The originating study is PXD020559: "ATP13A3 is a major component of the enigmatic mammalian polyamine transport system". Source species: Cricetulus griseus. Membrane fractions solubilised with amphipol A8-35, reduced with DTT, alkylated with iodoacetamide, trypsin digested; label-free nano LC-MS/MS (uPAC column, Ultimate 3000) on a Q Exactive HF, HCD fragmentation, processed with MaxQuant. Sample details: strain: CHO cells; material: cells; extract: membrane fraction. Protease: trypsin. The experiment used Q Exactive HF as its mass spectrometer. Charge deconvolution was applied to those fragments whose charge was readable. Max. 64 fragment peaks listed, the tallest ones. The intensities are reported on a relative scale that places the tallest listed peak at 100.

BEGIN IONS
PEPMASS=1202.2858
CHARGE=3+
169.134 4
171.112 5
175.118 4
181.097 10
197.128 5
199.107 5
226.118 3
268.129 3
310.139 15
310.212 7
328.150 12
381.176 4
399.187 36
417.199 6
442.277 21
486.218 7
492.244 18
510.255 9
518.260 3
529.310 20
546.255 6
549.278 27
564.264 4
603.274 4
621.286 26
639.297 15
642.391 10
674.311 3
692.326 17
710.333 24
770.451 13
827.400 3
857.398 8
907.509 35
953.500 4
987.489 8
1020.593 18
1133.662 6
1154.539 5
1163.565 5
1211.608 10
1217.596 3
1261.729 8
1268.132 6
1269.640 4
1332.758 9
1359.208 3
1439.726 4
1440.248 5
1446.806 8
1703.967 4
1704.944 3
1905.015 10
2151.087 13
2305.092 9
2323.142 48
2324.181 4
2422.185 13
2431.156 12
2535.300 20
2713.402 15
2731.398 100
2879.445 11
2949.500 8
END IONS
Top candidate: QLSPTEAFPVLVGDMDNSGSLNAQIIHQLSPGLR - near certain
Modifications: none
Formula: C157H254N44O51S
Calculated monoisotopic mass: 3603.8355 Da
Precursor neutral mass: 3603.836 Da
Order not shown by the fragments: Q1-E6, P9-V10, G13-D14, M15-D16, N17-S18, G19-L21, P31-L33
Assignments: {"y26": 2731.40, "y22": 2323.14, "int. PTEA": 399.19, "y8": 907.51, "b7-NH3": 710.33, "y4": 442.28, "y5": 529.31, "y24": 2535.30, "y9": 1020.59, "y26-H2O": 2713.40, "b6-NH3": 639.30, "int. PTE-H2O": 310.14, "y7": 770.45, "y20": 2151.09, "y23": 2422.19, "int. PTE": 328.15, "y18": 1905.02, "y23 2+": 1211.61, "int. PT-H2O": 181.10, "y6": 642.39, "y22-H2O": 2305.09, "y12": 1332.76, "b5-NH3": 510.26, "y28": 2949.50, "b8-NH3": 857.40, "y13": 1446.81, "y11": 1261.73, "int. PVL": 310.21, "int. PTEAF": 546.26, "y10": 1133.66, "y24 2+": 1268.13, "int. PV": 197.13, "int. PT": 199.11, "int. GL": 171.11, "y27 2+": 1439.73, "y1": 175.12, "y16": 1703.97, "int. PV-CO": 169.13}